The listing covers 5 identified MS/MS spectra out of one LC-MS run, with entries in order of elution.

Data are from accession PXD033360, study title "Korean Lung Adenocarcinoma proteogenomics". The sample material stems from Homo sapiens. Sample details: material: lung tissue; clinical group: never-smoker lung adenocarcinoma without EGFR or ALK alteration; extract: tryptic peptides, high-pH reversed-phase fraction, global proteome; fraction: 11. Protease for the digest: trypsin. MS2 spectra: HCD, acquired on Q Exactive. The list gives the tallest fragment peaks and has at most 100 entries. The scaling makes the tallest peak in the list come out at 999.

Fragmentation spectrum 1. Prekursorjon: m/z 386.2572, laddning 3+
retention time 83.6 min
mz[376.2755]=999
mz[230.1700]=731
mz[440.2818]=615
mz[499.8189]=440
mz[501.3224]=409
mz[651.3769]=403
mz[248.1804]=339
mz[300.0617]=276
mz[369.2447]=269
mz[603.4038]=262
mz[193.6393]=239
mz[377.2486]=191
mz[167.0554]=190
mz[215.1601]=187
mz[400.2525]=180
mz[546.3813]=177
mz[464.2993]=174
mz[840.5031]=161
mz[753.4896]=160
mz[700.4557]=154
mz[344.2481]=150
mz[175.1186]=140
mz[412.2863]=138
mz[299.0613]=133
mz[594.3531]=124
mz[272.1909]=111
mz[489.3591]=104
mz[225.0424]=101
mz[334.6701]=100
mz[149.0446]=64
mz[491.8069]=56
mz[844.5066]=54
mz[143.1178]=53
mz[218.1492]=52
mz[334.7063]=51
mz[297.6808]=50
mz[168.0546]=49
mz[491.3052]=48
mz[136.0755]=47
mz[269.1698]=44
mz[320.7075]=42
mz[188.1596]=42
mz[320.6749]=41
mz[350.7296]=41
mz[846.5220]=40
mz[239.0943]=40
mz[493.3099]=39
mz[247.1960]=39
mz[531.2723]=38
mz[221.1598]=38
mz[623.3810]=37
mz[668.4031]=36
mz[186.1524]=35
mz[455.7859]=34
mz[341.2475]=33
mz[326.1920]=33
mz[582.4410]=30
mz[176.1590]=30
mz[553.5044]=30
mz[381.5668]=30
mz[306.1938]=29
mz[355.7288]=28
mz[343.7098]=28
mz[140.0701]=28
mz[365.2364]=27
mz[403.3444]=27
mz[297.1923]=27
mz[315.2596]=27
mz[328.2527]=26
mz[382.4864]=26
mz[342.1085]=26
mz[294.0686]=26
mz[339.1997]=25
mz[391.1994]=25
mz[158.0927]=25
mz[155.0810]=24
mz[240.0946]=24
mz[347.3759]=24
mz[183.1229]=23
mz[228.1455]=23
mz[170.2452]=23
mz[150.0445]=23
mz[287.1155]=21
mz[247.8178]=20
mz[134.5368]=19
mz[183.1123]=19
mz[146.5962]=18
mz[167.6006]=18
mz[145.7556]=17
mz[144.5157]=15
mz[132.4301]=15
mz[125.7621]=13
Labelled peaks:
| m/z | ion |
|---|---|
| 376.2755 | y1 |
| 489.3591 | y2 |
| 546.3813 | y3 |
| 603.4038 | y4 |
| 700.4557 | y5 |
| 350.7296 | y5^2+ |
| 193.6393 | b1^2+ |
| 306.1938 | b4^2+ |
| 668.4031 | b5 |
| 334.7063 | b5^2+ |
| 440.2818 | b2-17 |
| 269.1698 | b3-17^2+ |
| 594.3531 | b4-17 |
| 297.1923 | b4-18^2+ |
| 297.6808 | b4-17^2+ |
| 651.3769 | b5-17 |
| 326.1920 | b5-17^2+ |
| 230.1700 | tag ion |
Ranked matches:
1) (+229.16)-RAPGGIK(+229.16): 0.99
Monoisotopic mass: 1155.7494 Da | Bond coverage: 6 of 6

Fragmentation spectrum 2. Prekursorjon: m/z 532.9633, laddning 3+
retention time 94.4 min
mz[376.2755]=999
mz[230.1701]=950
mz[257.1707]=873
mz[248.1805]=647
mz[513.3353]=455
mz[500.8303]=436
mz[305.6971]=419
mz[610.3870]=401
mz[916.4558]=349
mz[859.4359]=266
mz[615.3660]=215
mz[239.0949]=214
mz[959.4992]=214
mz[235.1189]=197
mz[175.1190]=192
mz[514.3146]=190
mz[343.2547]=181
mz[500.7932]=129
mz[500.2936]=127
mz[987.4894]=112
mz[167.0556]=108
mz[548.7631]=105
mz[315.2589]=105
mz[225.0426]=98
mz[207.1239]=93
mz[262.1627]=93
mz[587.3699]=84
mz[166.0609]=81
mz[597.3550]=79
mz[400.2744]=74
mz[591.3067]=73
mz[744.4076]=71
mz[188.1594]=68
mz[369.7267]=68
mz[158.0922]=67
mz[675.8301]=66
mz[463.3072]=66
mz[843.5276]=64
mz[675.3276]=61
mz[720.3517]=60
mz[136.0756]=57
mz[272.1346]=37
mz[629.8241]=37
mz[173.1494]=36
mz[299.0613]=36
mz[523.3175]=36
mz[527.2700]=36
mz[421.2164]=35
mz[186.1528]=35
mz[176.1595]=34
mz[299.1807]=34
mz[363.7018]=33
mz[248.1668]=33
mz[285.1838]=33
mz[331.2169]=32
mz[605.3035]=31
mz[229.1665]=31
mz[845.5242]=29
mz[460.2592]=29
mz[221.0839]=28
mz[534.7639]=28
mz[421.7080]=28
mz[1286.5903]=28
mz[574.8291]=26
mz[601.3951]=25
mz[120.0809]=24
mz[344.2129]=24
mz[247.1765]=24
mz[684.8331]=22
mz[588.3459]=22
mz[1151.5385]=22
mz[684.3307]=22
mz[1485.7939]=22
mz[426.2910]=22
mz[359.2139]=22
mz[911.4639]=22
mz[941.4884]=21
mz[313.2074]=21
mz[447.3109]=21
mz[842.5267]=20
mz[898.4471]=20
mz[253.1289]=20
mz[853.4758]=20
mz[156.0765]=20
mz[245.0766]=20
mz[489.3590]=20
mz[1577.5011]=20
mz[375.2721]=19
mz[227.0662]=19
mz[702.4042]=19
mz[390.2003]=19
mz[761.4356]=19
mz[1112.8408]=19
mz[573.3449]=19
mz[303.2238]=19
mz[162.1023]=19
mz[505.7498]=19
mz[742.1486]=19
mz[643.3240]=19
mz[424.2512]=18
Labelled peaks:
| m/z | ion |
|---|---|
| 376.2755 | y1 |
| 513.3353 | y2 |
| 257.1707 | y2^2+ |
| 610.3870 | y3 |
| 305.6971 | y3^2+ |
| 369.7267 | y5^2+ |
| 853.4758 | y6 |
| 343.2547 | b1 |
| 400.2744 | b2 |
| 514.3146 | b3 |
| 615.3660 | b4 |
| 744.4076 | b5 |
| 859.4359 | b6 |
| 916.4558 | b7 |
| 987.4894 | b8 |
| 597.3550 | b4-18 |
| 898.4471 | b7-18 |
| 315.2589 | a1 |
| 587.3699 | a4 |
| 959.4992 | a8 |
| 207.1239 | internal PH-28 |
| 227.0662 | internal ED-18 |
| 235.1189 | internal PH |
| 245.0766 | internal ED |
| 230.1701 | tag ion |
Ranked matches:
1) (+229.16)-IGNTEDGAPHK(+229.16): 0.99
Monoisotopic mass: 1595.8673 Da | Bond coverage: 10 of 10

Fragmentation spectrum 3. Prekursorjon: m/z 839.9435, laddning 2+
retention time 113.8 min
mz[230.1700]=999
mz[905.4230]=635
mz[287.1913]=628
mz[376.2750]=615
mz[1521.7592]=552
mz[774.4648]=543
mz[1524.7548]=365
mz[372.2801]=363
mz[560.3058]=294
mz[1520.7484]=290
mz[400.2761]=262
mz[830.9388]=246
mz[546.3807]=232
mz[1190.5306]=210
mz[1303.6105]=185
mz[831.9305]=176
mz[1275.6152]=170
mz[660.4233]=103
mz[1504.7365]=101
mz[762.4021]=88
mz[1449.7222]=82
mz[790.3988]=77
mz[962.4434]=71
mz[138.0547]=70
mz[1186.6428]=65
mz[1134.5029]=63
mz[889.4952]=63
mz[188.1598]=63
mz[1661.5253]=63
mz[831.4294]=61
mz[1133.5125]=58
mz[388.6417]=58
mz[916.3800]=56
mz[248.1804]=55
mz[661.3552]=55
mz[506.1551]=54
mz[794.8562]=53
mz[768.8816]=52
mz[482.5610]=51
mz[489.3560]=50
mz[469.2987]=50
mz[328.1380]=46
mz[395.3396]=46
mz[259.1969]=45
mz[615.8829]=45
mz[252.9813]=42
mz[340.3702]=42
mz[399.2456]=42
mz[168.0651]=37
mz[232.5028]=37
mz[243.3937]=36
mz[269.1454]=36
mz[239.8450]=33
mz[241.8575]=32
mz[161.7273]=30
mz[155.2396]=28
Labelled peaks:
| m/z | ion |
|---|---|
| 376.2750 | y1 |
| 489.3560 | y2 |
| 546.3807 | y3 |
| 660.4233 | y4 |
| 774.4648 | y6 |
| 889.4952 | y7 |
| 287.1913 | b1 |
| 400.2761 | b2 |
| 560.3058 | b3 |
| 661.3552 | b4 |
| 790.3988 | b5 |
| 905.4230 | b6 |
| 962.4434 | b7 |
| 1133.5125 | b9 |
| 1190.5306 | b10 |
| 1303.6105 | b11 |
| 259.1969 | a1 |
| 372.2801 | a2 |
| 762.4021 | a5 |
| 1275.6152 | a11 |
| 830.9388 | parent-18^2+ |
| 831.4294 | parent-17^2+ |
| 506.1551 | internal C(+57.02)TED |
| 230.1700 | tag ion |
Ranked matches:
1) (+229.16)-GIC(+57.02)TEDGGNGIK(+229.16): 0.99
Monoisotopic mass: 1677.8762 Da | Bond coverage: 11 of 11

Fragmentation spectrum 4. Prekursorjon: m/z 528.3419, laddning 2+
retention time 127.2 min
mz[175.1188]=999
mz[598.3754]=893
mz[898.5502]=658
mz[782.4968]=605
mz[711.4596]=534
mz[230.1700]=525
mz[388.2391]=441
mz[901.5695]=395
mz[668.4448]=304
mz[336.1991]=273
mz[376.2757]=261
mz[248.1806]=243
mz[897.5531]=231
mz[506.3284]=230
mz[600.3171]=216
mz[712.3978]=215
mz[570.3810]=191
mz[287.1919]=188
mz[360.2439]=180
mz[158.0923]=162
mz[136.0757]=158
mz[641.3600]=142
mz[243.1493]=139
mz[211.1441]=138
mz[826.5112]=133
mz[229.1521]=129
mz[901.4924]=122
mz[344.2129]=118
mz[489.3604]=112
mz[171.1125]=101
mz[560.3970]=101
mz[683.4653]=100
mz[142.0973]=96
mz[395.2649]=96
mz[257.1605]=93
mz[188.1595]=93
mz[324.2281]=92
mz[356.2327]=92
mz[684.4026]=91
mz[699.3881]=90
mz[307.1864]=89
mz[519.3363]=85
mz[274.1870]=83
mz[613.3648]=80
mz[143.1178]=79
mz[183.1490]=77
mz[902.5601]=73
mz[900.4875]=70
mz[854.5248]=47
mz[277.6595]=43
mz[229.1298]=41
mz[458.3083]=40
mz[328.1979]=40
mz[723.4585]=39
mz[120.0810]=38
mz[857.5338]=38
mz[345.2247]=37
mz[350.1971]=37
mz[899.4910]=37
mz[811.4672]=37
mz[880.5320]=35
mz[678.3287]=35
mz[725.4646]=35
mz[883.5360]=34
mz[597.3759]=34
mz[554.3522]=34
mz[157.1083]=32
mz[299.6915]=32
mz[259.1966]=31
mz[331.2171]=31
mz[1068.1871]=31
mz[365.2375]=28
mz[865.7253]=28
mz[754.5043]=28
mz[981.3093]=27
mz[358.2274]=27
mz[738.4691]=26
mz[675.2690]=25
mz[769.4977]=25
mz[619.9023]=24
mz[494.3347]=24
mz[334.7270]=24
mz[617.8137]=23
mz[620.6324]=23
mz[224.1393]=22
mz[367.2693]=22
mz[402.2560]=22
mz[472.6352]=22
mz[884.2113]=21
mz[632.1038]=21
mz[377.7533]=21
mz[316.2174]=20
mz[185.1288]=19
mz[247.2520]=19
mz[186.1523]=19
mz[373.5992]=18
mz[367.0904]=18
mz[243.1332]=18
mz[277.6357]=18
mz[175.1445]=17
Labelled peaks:
| m/z | ion |
|---|---|
| 175.1188 | y1 |
| 274.1870 | y2 |
| 345.2247 | y3 |
| 458.3083 | y4 |
| 668.4448 | y6 |
| 334.7270 | y6^2+ |
| 769.4977 | y7 |
| 287.1919 | b1 |
| 388.2391 | b2 |
| 598.3754 | b4 |
| 711.4596 | b5 |
| 782.4968 | b6 |
| 157.1083 | y1-18 |
| 158.0923 | y1-17 |
| 257.1605 | y2-17 |
| 328.1979 | y3-17 |
| 259.1966 | a1 |
| 360.2439 | a2 |
| 570.3810 | a4 |
| 683.4653 | a5 |
| 754.5043 | a6 |
| 519.3363 | parent-18^2+ |
| 324.2281 | internal PLL |
| 395.2649 | internal PLLA |
| 494.3347 | internal PLLAV |
| 230.1700 | tag ion |
Ranked matches:
1) (+229.16)-GTPLLAVR: 0.99
Monoisotopic mass: 1054.6702 Da | Bond coverage: 6 of 7

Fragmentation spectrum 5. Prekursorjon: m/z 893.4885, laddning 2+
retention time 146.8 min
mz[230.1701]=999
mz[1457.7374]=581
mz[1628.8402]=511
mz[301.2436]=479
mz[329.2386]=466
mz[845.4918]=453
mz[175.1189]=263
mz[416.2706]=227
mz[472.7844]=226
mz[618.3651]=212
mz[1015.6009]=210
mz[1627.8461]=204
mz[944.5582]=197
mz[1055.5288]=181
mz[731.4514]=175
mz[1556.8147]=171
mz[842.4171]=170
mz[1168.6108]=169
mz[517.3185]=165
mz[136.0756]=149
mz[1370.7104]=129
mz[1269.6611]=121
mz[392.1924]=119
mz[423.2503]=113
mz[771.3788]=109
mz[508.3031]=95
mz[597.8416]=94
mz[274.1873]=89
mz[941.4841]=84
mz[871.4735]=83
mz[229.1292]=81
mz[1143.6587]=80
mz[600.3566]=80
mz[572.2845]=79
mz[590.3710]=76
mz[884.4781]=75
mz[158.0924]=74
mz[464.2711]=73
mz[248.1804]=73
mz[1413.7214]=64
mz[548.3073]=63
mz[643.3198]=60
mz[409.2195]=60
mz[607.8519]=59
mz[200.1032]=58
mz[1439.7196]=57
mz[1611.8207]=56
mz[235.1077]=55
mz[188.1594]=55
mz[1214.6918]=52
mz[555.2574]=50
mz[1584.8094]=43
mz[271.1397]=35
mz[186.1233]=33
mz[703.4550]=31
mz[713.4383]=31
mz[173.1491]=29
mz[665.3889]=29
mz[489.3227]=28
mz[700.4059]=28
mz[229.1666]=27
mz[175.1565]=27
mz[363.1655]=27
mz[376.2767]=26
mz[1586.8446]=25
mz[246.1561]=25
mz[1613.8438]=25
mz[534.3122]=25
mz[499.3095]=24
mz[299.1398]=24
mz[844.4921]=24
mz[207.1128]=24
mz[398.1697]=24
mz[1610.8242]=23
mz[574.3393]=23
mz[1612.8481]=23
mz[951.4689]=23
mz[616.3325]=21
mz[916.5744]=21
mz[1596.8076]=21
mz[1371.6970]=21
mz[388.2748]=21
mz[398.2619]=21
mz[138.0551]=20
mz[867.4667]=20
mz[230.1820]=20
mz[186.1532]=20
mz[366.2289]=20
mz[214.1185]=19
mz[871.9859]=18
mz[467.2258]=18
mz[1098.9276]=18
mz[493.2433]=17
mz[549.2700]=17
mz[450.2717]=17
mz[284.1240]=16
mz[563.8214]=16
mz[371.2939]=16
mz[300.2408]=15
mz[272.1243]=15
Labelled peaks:
| m/z | ion |
|---|---|
| 175.1189 | y1 |
| 246.1561 | y2 |
| 409.2195 | y3 |
| 572.2845 | y4 |
| 643.3198 | y5 |
| 771.3788 | y6 |
| 842.4171 | y7 |
| 941.4841 | y8 |
| 1055.5288 | y9 |
| 1168.6108 | y10 |
| 1269.6611 | y11 |
| 1370.7104 | y12 |
| 1457.7374 | y13 |
| 329.2386 | b1 |
| 416.2706 | b2 |
| 517.3185 | b3 |
| 618.3651 | b4 |
| 731.4514 | b5 |
| 845.4918 | b6 |
| 944.5582 | b7 |
| 1015.6009 | b8 |
| 1143.6587 | b9 |
| 1214.6918 | b10 |
| 158.0924 | y1-17 |
| 229.1292 | y2-17 |
| 392.1924 | y3-17 |
| 555.2574 | y4-17 |
| 1439.7196 | y13-18 |
| 398.2619 | b2-18 |
| 499.3095 | b3-18 |
| 600.3566 | b4-18 |
| 713.4383 | b5-18 |
| 301.2436 | a1 |
| 388.2748 | a2 |
| 489.3227 | a3 |
| 590.3710 | a4 |
| 703.4550 | a5 |
| 884.4781 | parent-18^2+ |
| 186.1233 | internal NV-28 |
| 200.1032 | internal AQ |
| 207.1128 | internal AY-28 |
| 214.1185 | internal NV |
| 235.1077 | internal AY |
| 271.1397 | internal AQA |
| 363.1655 | internal QAY |
| 398.1697 | internal AYY |
| 136.0756 | Y immonium |
| 230.1701 | tag ion |
Ranked matches:
1) (+229.16)-VSTTLNVAQAYYAR: 0.99
Monoisotopic mass: 1784.9624 Da | Bond coverage: 13 of 13